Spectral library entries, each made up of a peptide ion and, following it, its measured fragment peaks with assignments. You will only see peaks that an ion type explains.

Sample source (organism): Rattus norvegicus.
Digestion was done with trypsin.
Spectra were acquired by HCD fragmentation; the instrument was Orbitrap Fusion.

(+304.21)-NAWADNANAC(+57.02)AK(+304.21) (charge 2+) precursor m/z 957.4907
159.092 / 49 imm(W)
305.214 / 393 intact tag
391.263 / 131 a1
419.257 / 999 b1
451.320 / 677 y1
462.299 / 345 a2
490.294 / 855 b2
522.357 / 405 y2
648.378 / 331 a3
659.346 / 56 b3-NH3
676.373 / 625 b3
682.387 / 470 y3
747.410 / 362 b4
753.423 / 298 y4
850.437 / 51 y5-NH3
862.437 / 485 b5
867.466 / 305 y5
938.503 / 125 y6
948.977 / 131 p-NH3 2+
976.479 / 232 b6
1019.521 / 75 a7
1047.515 / 168 b7
1052.545 / 353 y7
1133.568 / 43 a8
1161.558 / 161 b8
1167.569 / 151 y8
1232.595 / 120 b9
1238.609 / 207 y9
1392.623 / 74 b10
1424.687 / 97 y10
1463.659 / 59 b11
1495.717 / 67 y11
Assignment confidence: 0.99

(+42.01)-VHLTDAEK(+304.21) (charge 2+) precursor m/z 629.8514
251.150 / 241 a2
261.134 / 55 b2-H2O
279.145 / 999 b2
305.214 / 66 intact tag
352.198 / 25 internal HLT
364.235 / 30 a3
392.229 / 119 b3
451.320 / 227 y1
467.224 / 41 internal HLTD
475.267 / 21 b4-H2O
493.277 / 29 b4
550.307 / 25 y7-H2O 2+
559.312 / 36 y7 2+
562.351 / 26 y2-H2O
580.362 / 94 y2
590.293 / 15 b5-H2O
608.303 / 59 b5
620.846 / 23 p-H2O 2+
651.399 / 181 y3
679.340 / 26 b6
748.416 / 13 y4-H2O
766.426 / 103 y4
808.386 / 13 b7
849.464 / 33 y5-H2O
867.473 / 264 y5
962.547 / 19 y6-H2O
980.557 / 94 y6
Assignment confidence: 0.99

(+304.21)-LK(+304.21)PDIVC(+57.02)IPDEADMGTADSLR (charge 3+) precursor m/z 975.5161
158.092 / 68 y1-NH3
175.119 / 297 y1
213.087 / 84 internal PD
305.214 / 423 intact tag
375.235 / 397 y3
390.304 / 99 a1
413.167 / 65 internal PDEA
418.298 / 264 b1
425.804 / 194 b2 2+
531.843 / 999 b4 2+
588.385 / 373 b5 2+
637.920 / 422 b6 2+
717.935 / 521 b7 2+
774.476 / 104 b8 2+
850.407 / 356 y8
850.602 / 86 b2
965.435 / 66 y9
1036.473 / 132 y10
1165.514 / 142 y11
1280.537 / 137 y12
1377.593 / 584 y13
1650.698 / 78 y15
Assignment confidence: 0.99

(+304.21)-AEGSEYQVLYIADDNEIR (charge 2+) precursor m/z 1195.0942
136.076 / 64 imm(Y)
158.092 / 88 y1-NH3
175.119 / 282 y1
288.203 / 390 y2
305.214 / 300 intact tag
348.256 / 255 a1
376.251 / 347 b1
505.294 / 318 b2
531.288 / 999 y4
562.315 / 204 b3
646.315 / 565 y5
761.341 / 208 y6
778.389 / 442 b5
832.378 / 267 y7
941.452 / 199 b6
945.462 / 163 y8
1069.510 / 415 b7
1108.526 / 260 y9
1168.580 / 242 b8
1186.087 / 164 p-H2O 2+
1221.604 / 132 y10
1281.658 / 149 b9
Assignment confidence: 0.99

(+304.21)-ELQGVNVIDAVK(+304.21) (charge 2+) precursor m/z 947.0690
271.140 / 46 internal GVN
300.154 / 42 internal IDA
305.214 / 584 intact tag
406.262 / 178 a1
434.257 / 950 b1
451.320 / 999 y1
519.346 / 107 a2
547.341 / 467 b2
550.388 / 289 y2
621.425 / 649 y3
647.404 / 57 a3
675.399 / 490 b3
732.421 / 575 b4
736.452 / 417 y4
803.495 / 195 a5
831.488 / 420 b5
849.536 / 270 y5
938.062 / 66 p-H2O 2+
1016.602 / 75 a7
1044.600 / 415 b7
1062.647 / 131 y7
1157.684 / 177 b8
1218.737 / 114 y9
1272.711 / 252 b9
1343.748 / 176 b10
1442.819 / 83 b11
1459.878 / 65 y11
Assignment confidence: 0.99